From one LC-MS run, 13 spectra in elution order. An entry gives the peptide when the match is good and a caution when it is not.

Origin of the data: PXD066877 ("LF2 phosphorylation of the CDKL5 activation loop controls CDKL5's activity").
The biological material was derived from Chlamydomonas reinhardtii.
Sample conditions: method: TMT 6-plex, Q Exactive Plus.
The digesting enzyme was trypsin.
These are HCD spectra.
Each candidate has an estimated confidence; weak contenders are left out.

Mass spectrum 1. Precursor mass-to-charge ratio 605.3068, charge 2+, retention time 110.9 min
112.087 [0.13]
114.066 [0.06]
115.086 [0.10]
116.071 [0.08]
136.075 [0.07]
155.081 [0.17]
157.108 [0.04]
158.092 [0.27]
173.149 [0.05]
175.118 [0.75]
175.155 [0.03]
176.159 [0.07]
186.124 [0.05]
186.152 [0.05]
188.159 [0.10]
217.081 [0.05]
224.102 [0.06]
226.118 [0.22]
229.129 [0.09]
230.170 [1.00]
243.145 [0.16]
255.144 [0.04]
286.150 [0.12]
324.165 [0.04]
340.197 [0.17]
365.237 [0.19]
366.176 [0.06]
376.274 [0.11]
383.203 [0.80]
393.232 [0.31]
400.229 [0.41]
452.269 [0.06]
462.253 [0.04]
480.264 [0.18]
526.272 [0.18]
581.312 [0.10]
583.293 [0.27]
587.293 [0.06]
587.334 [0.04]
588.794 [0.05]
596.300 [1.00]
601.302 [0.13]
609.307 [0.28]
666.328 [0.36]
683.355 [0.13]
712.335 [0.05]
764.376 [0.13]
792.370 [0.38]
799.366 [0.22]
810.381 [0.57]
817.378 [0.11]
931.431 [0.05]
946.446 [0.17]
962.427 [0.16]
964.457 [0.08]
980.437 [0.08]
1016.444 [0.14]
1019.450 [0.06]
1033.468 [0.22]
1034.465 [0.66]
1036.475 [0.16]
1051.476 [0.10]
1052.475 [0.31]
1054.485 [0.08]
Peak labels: none made
ID: no peptide assigned

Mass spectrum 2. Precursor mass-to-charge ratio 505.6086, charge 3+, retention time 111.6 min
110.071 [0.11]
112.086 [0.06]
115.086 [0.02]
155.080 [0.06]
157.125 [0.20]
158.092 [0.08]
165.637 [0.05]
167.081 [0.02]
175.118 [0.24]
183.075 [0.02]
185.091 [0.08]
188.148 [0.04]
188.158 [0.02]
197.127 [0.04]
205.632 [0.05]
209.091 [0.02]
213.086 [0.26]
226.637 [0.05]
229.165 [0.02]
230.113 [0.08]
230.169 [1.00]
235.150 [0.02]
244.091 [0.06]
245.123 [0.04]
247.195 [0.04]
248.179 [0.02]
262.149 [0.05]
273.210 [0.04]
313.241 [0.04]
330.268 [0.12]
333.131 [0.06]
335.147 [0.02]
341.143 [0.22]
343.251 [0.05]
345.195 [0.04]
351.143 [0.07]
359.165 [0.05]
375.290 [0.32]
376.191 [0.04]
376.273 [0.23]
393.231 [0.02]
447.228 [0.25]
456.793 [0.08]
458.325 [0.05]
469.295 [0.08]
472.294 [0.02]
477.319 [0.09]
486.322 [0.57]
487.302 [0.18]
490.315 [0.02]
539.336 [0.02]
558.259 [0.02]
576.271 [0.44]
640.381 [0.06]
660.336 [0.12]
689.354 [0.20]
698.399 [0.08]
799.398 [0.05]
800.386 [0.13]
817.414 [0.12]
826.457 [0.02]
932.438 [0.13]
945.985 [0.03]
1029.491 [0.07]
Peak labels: y1 +R = 175.118; y2 +S = 262.149; y3 +N = 376.191; y4 +A = 447.228; y5 +E = 576.271; y6 +I = 689.354; y7 +Q = 817.414; y8 +D = 932.438; y9 +P = 1029.491; b2 +K(+229.16)Q = 486.322; b4 +PD = 698.399; b5 +Q = 826.457; y1-NH3 = 158.092; y2-NH3 = 245.123; y3-NH3 = 359.165; y5-H2O = 558.259; y7-H2O = 799.398; y7-NH3 = 800.386; b2-NH3 = 469.295; b2-NH3²⁺ = 235.150; a1 = 330.268; a2 = 458.325; internal-PD-CO = 185.091; internal-PD = 213.086; internal-DQ = 244.091; internal-QPD = 341.143; immonium R-NH3 = 112.086; whole tag = 230.169
ID: K(+229.16)QPDQIEANSR
Confidence: high, 85%
Close rivals: (+229.16)-KQPDQIEANSR (very low, 15%)
Share of listed intensity explained: 65%
Stretches of unproven order: K1-Q2

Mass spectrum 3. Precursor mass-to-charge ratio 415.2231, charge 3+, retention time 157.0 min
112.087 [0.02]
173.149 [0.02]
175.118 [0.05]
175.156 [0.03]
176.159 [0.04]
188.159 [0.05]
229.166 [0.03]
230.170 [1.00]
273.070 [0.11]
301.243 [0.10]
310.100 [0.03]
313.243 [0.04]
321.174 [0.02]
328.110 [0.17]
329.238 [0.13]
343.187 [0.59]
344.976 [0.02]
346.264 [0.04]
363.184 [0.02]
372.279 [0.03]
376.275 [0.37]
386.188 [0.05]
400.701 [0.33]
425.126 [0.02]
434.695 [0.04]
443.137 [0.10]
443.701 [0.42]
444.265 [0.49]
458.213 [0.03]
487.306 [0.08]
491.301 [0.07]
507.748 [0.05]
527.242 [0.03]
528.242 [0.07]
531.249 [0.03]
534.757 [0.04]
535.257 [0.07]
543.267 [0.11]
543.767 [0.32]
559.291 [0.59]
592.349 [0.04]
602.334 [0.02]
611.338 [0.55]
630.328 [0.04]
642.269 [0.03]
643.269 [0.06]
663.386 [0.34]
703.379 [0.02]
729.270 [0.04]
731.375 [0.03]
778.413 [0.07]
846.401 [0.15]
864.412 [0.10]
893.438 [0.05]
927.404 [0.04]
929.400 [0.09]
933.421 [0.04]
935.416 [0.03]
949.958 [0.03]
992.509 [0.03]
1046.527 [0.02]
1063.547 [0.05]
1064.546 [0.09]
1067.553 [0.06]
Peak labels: y1 +K(+229.16) = 376.275; y4²⁺ +ATD(+21.98) = 343.187; y5²⁺ +D = 400.701; y6²⁺ +D = 458.213; b1 +(+229.16)-V = 329.238; b2 +D = 444.265; b3 +D = 559.291; b4 +A = 630.328; b5 +T = 731.375; a1 = 301.243; a4 = 602.334; a5 = 703.379; internal-ATD(+21.98) = 310.100; internal-DATD(+21.98) = 425.126; whole tag = 230.170
ID: (+229.16)-VDDATDK(+229.16) plus a sodium ion in place of a proton (+21.982 Da), site not determined
Confidence: high, 90%
Close rivals: none in contention

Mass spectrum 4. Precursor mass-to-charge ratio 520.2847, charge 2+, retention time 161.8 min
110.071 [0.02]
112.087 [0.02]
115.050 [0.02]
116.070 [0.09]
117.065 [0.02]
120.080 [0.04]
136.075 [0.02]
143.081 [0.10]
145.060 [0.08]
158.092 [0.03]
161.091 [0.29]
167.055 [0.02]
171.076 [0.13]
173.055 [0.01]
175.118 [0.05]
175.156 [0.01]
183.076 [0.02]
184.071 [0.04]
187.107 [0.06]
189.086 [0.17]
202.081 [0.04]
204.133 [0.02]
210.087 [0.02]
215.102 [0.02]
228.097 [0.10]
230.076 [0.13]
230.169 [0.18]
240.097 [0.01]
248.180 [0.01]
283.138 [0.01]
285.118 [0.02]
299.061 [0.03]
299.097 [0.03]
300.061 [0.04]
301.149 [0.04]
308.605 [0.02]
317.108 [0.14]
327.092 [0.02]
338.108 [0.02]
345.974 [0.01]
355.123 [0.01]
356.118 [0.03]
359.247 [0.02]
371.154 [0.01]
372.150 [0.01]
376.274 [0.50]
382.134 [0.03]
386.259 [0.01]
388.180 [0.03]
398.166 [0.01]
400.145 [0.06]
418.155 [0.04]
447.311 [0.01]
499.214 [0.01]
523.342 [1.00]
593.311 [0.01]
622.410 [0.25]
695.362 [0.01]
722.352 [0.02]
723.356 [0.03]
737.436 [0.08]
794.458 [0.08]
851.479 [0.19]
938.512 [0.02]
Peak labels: y1 +K(+229.16) = 376.274; y2 +F = 523.342; y3 +V = 622.410; y4 +D = 737.436; y5 +G = 794.458; y6 +G = 851.479; y7 +S = 938.512; b2 +TS = 189.086; b5 +GGD = 418.155; y1-NH3 = 359.247; b2-H2O = 171.076; b3-H2O = 228.097; b4-H2O = 285.118; b5-H2O = 400.145; b6-H2O = 499.214; a2 = 161.091; internal-GG = 115.050; internal-SG-CO = 117.065; internal-SG = 145.060; internal-GD = 173.055; internal-SGG-H2O = 184.071; internal-DV-CO = 187.107; internal-SGG = 202.081; internal-DV = 215.102; internal-GGD = 230.076; internal-SGGD = 317.108; immonium F = 120.080; whole tag = 230.169
ID: TSGGDVFK(+229.16)
Confidence: very high, 99%
Close rivals: none in contention
Share of listed intensity explained: 81%
Stretches of unproven order: none

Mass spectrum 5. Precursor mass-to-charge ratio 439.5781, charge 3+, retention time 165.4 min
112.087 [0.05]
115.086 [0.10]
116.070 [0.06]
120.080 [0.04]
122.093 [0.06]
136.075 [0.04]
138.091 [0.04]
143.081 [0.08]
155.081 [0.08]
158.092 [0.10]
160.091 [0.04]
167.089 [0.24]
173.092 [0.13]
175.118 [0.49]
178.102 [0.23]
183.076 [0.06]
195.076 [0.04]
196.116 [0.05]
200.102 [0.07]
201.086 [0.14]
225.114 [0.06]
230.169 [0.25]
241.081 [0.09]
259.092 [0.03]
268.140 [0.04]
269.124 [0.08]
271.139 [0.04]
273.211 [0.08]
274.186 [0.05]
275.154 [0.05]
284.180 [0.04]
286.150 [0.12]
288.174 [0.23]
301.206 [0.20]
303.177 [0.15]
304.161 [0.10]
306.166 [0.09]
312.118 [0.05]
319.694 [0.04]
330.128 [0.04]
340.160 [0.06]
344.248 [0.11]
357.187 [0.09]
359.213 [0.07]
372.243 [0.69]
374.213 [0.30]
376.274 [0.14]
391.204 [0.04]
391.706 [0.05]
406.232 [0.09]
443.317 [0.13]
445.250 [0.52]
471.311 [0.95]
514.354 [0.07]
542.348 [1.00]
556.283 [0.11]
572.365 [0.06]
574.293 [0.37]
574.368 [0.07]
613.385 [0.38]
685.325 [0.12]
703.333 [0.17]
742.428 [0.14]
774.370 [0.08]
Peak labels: y1 +R = 175.118; y2 +Q = 303.177; y3 +A = 374.213; y4 +A = 445.250; y5 +E = 574.293; y6 +E = 703.333; y7 +A = 774.370; b1 +(+229.16)-A = 301.206; b2 +A = 372.243; b3 +V = 471.311; b4 +A = 542.348; b5 +A = 613.385; b6 +E = 742.428; y1-NH3 = 158.092; y2-NH3 = 286.150; y3-NH3 = 357.187; y5-H2O = 556.283; y6-H2O = 685.325; a1 = 273.211; a2 = 344.248; a3 = 443.317; a4 = 514.354; internal-AA-CO = 115.086; internal-AA = 143.081; internal-AE-CO = 173.092; internal-AE-H2O = 183.076; internal-AQ = 200.102; internal-AE = 201.086; internal-EE-H2O = 241.081; internal-EE = 259.092; internal-AAQ = 271.139; internal-AEE-H2O = 312.118; internal-AEE = 330.128; immonium R-NH3 = 112.087; whole tag = 230.169
ID: (+229.16)-AAVAAEEAAQR picked at isotope +1
Confidence: very high, 99%
Close rivals: none in contention
Share of listed intensity explained: 77%
Protein: EF-hand domain-containing protein (CHLRE_12g538850v5, A0A2K3D5B9)
Stretches of unproven order: none

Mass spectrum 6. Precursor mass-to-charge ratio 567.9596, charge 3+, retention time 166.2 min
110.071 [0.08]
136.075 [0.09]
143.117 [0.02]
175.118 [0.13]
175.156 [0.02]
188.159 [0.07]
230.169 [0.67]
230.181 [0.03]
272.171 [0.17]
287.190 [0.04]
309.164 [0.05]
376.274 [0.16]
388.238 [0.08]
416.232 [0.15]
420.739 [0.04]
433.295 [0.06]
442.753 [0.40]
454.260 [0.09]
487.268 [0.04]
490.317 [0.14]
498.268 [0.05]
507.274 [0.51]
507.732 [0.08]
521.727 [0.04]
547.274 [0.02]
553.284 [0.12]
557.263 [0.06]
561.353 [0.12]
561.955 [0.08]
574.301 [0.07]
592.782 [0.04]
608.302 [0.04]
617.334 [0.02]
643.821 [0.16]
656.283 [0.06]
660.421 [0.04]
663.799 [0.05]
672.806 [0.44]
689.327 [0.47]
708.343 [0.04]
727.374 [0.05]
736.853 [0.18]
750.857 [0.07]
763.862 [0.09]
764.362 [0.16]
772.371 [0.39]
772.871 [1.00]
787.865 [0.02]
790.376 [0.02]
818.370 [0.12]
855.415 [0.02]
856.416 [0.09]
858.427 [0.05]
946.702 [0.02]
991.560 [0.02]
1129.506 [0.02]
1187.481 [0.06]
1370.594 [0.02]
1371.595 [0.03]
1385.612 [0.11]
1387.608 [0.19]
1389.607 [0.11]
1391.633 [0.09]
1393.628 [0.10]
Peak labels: none made
ID: unidentified

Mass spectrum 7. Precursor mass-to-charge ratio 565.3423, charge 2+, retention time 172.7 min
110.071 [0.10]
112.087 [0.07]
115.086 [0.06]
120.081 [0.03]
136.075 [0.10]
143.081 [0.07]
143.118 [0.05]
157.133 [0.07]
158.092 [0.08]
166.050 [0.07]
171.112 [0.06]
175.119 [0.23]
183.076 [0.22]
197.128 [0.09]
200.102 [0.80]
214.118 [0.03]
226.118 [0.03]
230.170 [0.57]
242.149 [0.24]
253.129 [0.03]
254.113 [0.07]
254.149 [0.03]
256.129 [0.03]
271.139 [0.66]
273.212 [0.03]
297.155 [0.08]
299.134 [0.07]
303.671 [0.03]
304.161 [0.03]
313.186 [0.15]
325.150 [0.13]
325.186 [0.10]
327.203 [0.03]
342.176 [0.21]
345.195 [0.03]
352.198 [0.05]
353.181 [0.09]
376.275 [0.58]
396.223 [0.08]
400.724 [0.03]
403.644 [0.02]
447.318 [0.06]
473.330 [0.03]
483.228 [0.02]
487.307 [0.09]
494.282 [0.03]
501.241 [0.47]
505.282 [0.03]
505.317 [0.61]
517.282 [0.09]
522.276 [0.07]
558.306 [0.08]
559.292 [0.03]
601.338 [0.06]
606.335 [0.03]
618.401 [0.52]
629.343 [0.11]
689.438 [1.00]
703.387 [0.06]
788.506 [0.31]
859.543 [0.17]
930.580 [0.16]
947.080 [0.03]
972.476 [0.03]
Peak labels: y1 +K(+229.16) = 376.275; y2 +E = 505.317; y3 +L = 618.401; y4 +A = 689.438; y5 +V = 788.506; y6 +A = 859.543; y7 +A = 930.580; b2 +AQ = 200.102; b3 +A = 271.139; b4 +A = 342.176; y2-H2O = 487.307; b2-NH3 = 183.076; b3-H2O = 253.129; b3-NH3 = 254.113; b4-NH3 = 325.150; internal-AA-CO = 115.086; internal-AA = 143.081; internal-AV-CO = 143.118; internal-AV = 171.112; internal-AAV = 242.149; internal-AAVA = 313.186; whole tag = 230.170
ID: AQAAVALEK(+229.16)
Confidence: very high, 99%
Close rivals: none in contention
Share of listed intensity explained: 70%
Protein: Flagellar radial spoke protein 2 (RSP2, Q6UBQ3)
Stretches of unproven order: A1-Q2

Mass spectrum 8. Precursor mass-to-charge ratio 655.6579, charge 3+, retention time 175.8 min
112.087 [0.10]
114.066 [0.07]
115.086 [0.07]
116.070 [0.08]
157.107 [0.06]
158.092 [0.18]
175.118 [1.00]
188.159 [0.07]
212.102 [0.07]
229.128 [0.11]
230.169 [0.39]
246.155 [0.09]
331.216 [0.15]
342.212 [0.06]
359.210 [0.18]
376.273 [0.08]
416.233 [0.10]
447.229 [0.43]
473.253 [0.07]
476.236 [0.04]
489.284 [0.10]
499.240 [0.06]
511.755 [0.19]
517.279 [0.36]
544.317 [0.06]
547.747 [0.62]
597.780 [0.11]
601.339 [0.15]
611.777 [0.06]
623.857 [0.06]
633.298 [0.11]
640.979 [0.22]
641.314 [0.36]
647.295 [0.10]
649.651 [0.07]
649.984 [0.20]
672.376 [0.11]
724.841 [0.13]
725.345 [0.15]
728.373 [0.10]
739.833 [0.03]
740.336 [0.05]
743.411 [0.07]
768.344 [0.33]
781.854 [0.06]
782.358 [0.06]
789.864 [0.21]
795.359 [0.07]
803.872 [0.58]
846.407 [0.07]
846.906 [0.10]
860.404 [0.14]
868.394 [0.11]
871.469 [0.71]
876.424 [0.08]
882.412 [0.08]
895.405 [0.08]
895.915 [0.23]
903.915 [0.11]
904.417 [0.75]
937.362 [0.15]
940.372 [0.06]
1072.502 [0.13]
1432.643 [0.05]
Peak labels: y1 +R = 175.118; y2 +A = 246.155; y6 = 544.317; y7 +G = 601.339; y8 +A = 672.376; y9 +A = 743.411; y11 +GA = 871.469; y17²⁺ = 724.841; y19²⁺ +GT = 803.872; b1 +(+229.16)-E = 359.210; b2 +G = 416.233; b3 +T = 517.279; b5 +PN = 728.373; y1-H2O = 157.107; y1-NH3 = 158.092; y2-NH3 = 229.128; y3-NH3 = 342.212; y19-NH3²⁺ = 795.359; a1 = 331.216; a3 = 489.284; precursor-H2O³⁺ = 649.651; precursor-NH3³⁺ = 649.984; internal-PN = 212.102; immonium R-NH3 = 112.087; whole tag = 230.169; y17²⁺ isotope = 725.345
ID: (+229.16)-EGTPNTGADGAAAGGGALAR with a sodium ion in place of a proton (+21.982 Da); the site is not settled
Confidence: high, 90%
Close rivals: none in contention
Protein: Uncharacterized protein (CHLRE_03g161550v5, A8IFZ1)

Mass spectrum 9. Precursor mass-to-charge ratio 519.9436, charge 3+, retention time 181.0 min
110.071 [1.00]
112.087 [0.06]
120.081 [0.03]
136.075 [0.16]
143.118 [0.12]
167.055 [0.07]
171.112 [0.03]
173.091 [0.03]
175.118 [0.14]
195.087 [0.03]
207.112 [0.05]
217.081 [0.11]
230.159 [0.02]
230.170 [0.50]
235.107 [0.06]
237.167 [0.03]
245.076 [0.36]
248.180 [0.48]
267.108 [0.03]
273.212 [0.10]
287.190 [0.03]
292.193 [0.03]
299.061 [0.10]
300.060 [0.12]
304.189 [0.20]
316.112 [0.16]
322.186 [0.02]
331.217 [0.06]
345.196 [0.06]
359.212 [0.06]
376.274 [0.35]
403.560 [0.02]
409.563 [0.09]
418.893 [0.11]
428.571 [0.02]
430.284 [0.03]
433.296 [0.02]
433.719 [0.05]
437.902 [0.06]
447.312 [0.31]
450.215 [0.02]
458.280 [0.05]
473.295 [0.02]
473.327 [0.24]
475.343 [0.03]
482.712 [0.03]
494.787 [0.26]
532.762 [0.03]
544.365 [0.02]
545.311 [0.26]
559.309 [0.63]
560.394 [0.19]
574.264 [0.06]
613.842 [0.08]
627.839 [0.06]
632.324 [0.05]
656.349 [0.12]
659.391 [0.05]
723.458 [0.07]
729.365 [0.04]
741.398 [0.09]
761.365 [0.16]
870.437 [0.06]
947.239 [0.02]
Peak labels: y1 +K(+229.16) = 376.274; y2 +P = 473.327; y2²⁺ = 237.167; y4 +GE = 659.391; b1 +(+229.16)-D = 345.196; b3 +WT = 632.324; b4 +E = 761.365; immonium H = 110.071; whole tag = 230.170
ID: (+229.16)-DWTEHGEPK(+229.16) picked at isotope +1
Confidence: moderate, 65%
Close rivals: none in contention

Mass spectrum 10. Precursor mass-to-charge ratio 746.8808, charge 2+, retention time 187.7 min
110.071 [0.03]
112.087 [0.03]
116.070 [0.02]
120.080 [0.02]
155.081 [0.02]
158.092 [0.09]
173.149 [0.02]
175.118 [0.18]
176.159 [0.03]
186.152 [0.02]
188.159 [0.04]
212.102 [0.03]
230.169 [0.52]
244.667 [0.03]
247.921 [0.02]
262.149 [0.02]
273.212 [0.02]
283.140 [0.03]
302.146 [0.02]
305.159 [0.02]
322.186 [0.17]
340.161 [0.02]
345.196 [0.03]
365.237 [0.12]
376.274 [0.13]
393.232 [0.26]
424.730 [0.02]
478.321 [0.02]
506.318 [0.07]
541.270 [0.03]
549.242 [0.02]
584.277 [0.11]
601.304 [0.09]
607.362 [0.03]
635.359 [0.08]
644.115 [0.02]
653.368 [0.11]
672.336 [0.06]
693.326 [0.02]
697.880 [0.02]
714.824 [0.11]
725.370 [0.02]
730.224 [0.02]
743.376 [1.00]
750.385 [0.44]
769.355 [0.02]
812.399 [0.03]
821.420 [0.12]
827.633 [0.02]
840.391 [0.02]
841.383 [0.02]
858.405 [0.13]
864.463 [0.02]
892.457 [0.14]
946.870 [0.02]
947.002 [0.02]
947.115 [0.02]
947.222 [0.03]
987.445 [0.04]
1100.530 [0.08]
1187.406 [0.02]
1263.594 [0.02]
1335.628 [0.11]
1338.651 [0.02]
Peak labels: y1 +R = 175.118; y2 +S = 262.149; y7 = 601.304; y8 +A = 672.336; y9 +A = 743.376; y10 +N(+0.98) = 858.405; y11 +E = 987.445; y12 +L = 1100.530; b1 +(+229.16)-Y = 393.232; b2 +L = 506.318; b3 +E = 635.359; b4 +N(+0.98) = 750.385; b5 +A = 821.420; b6 +A = 892.457; y1-NH3 = 158.092; y3-NH3 = 302.146; y7-NH3 = 584.277; y9-H2O = 725.370; y10-H2O = 840.391; y10-NH3 = 841.383; a1 = 365.237; a2 = 478.321; a3 = 607.362; a6 = 864.463; internal-PG = 155.081; internal-PGG = 212.102; internal-APGG = 283.140; internal-PGGAG = 340.161; immonium R-NH3 = 112.087; whole tag = 230.169
ID: (+229.16)-YLEN(+0.98)AAPGGAGSR
Confidence: very high, 99%
Close rivals: none in contention
Share of listed intensity explained: 75%
Protein: MIR domain-containing protein (CHLRE_16g665450v5, A0A2K3CTW4)
Stretches of unproven order: P7-G11

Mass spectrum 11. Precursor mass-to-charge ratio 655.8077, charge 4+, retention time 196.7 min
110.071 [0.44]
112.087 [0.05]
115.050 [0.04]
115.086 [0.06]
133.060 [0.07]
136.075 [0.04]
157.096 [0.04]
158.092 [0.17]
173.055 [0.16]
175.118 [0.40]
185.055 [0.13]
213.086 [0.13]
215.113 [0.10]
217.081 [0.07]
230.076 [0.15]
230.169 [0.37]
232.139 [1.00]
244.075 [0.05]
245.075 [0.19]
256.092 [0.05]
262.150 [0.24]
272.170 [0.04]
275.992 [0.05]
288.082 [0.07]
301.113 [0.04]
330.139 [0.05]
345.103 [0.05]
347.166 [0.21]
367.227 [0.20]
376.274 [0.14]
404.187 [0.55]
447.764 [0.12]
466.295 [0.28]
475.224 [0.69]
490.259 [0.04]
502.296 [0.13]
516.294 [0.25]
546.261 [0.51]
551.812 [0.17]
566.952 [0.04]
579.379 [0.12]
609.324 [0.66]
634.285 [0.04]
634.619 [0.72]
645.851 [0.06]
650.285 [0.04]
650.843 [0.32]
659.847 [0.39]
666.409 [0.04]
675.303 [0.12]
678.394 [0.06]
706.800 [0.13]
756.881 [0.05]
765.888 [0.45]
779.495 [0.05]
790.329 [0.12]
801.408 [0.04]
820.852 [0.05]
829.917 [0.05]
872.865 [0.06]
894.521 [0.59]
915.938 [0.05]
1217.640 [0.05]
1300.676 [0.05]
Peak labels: y1 +R = 175.118; y2 +G = 232.139; y3 +N(+0.98) = 347.166; y4 +G = 404.187; y5 +A = 475.224; y6 +A = 546.261; y7 +E = 675.303; y8 +D = 790.329; b1 +(+229.16)-H = 367.227; b2 +V = 466.295; b3 +L = 579.379; b4 +S = 666.409; b5 +L = 779.495; b6 +D = 894.521; b6²⁺ = 447.764; b7²⁺ +H = 516.294; b8²⁺ +A = 551.812; b9 +D = 1217.640; b9²⁺ = 609.324; b10²⁺ +T = 659.847; b12²⁺ +PD = 765.888; b13²⁺ +A = 801.408; b14²⁺ +G = 829.917; b16²⁺ +GD = 915.938; y1-NH3 = 158.092; y2-NH3 = 215.113; y3-NH3 = 330.139; b10-H2O = 1300.676; b10-H2O²⁺ = 650.843; b12-H2O²⁺ = 756.881; internal-GG = 115.050; internal-GD = 173.055; internal-PD = 213.086; internal-DT = 217.081; internal-GGD = 230.076; internal-DE = 245.075; internal-GDD = 288.082; internal-DAGG = 301.113; internal-GGDD = 345.103; immonium H = 110.071; immonium R-NH3 = 112.087; whole tag = 230.169
ID: (+229.16)-HVLSLDHADTPDAGGDDEAAGN(+0.98)GR
Confidence: very high, 99%
Close rivals: none in contention
Share of listed intensity explained: 81%
Protein: Uncharacterized protein (CHLRE_01g032150v5, A0A2K3E6T1)
Stretches of unproven order: P11-D12, G15-D16

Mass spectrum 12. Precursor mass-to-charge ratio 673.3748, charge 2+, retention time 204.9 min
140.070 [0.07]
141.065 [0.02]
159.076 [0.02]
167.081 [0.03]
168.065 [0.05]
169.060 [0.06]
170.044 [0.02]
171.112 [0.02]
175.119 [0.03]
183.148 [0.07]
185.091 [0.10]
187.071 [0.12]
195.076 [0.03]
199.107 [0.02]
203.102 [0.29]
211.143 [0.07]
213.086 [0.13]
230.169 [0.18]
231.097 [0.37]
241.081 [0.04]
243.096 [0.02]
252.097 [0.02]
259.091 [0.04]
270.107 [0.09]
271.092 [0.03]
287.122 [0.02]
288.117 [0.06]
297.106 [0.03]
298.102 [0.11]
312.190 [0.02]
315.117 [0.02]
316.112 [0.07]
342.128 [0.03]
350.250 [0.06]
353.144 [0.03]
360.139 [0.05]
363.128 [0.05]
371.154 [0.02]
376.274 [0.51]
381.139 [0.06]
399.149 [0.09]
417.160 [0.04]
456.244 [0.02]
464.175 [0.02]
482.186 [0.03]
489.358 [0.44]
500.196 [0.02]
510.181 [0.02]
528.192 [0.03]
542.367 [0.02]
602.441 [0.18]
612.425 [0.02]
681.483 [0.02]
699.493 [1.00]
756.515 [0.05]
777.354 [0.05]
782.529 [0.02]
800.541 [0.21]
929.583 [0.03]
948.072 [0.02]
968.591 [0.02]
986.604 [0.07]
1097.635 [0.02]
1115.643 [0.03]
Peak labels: y1 +K(+229.16) = 376.274; y2 +L = 489.358; y3 +L = 602.441; y4 +P = 699.493; y5 +T = 800.541; y6 +E = 929.583; y7 +G = 986.604; y8 +E = 1115.643; b2 +TE = 231.097; b3 +E = 360.139; b4 +G = 417.160; y4-H2O = 681.483; y5-H2O = 782.529; y7-H2O = 968.591; y8-H2O = 1097.635; b2-H2O = 213.086; b3-H2O = 342.128; b4-H2O = 399.149; b5-H2O = 528.192; a2 = 203.102; internal-EG-CO = 159.076; internal-EG-H2O = 169.060; internal-TP-CO = 171.112; internal-PL-CO = 183.148; internal-EG = 187.071; internal-TP = 199.107; internal-PL = 211.143; internal-EE-H2O = 241.081; internal-EE = 259.091; internal-GET-H2O = 270.107; internal-GET = 288.117; internal-EEG-H2O = 298.102; internal-TPL = 312.190; internal-EEG = 316.112; whole tag = 230.169
ID: TEEGETPLLK(+229.16)
Confidence: very high, 99%
Close rivals: none in contention
Share of listed intensity explained: 83%
Protein: Uncharacterized protein (CHLRE_17g735350v5, A0A2K3CRC2)
Stretches of unproven order: T1-E2

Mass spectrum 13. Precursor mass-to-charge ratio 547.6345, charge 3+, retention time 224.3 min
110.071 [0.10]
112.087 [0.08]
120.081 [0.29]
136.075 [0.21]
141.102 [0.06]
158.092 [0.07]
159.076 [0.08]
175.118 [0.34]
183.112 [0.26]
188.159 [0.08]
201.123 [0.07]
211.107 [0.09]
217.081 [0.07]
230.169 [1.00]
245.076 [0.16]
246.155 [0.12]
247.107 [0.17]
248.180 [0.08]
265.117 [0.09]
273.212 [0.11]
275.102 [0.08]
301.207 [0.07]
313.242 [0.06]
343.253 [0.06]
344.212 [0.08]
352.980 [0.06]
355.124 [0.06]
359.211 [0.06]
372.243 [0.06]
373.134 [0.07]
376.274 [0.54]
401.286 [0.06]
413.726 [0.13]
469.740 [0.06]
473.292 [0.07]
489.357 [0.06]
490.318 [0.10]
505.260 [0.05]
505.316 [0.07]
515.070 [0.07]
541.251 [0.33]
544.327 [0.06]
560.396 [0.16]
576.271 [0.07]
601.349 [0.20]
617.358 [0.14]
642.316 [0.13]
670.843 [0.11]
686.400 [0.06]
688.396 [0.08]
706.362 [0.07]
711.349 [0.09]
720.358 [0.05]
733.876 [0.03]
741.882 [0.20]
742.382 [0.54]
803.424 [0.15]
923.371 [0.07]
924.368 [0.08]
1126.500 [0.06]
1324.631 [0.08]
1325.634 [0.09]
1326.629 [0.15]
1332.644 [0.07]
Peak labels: y1 +K(+229.16) = 376.274; y2 +L = 489.357; y3 +A = 560.396; y5²⁺ +E(+21.98)D = 413.726; y11²⁺ = 670.843; b1 +(+229.16)-A = 301.207; b2 +A = 372.243; b4 +AT = 544.327; b6 +AA = 686.400; a1 = 273.212; whole tag = 230.169
ID: (+229.16)-AAATAAEEDALK(+229.16) with a sodium ion in place of a proton (+21.982 Da); the site is not settled
Confidence: high, 90%
Close rivals: none in contention
Protein: Cilia- and flagella-associated protein 36 (CHLRE_09g395250v5, A0A2K3DD80)